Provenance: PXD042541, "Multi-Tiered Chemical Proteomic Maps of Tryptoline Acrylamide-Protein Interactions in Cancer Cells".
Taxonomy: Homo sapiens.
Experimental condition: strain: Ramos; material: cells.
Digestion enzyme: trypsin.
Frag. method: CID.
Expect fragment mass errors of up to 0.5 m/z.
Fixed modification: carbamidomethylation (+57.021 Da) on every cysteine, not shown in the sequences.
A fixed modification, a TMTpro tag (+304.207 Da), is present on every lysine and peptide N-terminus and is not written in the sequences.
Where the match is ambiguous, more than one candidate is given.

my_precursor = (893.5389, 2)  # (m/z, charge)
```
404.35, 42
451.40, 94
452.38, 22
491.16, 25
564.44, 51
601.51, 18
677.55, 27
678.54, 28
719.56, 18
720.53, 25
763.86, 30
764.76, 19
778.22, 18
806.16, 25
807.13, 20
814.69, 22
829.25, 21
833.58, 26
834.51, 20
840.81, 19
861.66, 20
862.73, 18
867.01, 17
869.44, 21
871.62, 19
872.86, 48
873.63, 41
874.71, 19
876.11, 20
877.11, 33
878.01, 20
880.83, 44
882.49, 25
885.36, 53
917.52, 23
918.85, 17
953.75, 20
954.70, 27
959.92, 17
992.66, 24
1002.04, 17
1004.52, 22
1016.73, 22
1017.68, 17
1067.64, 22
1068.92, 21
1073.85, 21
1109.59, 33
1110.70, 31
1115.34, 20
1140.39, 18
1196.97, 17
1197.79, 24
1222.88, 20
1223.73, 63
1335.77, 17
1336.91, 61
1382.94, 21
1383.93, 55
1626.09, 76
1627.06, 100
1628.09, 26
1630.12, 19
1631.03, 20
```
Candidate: VSVENFELLK (99%)
Modified residues: only the fixed ones | Formula: C70[13C]14H138N14[15N]4O23 | Monoisotopic mass: 1785.0533 Da | Error: +5.5 ppm | Cleavages seen: 6 of 9 | Protein match: Ribosomal protein S6 kinase alpha-4 (RPS6KA4, O75676) | Residues whose order the peaks leave open: S2-E4, F6-E7
Peak identities:
y1 451.40
y2 564.44
b1 404.35
b7 1109.59
y3 677.55
b5 833.58
y6 1067.64
y1 isotope 452.38
y9 1382.94
y5 953.75
b4 719.56
b9 1335.77